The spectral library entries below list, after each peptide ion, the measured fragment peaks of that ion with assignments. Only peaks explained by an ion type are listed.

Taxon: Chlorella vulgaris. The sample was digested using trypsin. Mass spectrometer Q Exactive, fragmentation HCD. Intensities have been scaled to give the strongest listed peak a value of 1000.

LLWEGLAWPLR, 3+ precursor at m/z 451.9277
158.09	38 (y1-NH3)
159.09	1000 (immonium W)
175.12	378 (y1)
193.13	106 (y3^2+)
199.18	172 (a2)
242.15	33 (internal GLA)
271.18	40 (y2-NH3)
288.20	105 (y2)
368.23	104 (y3-NH3)
373.15	104 (internal WEG)
385.26	938 (y3)
571.33	209 (y4)
642.38	94 (y5)
812.48	46 (y7)
Match confidence: 0.99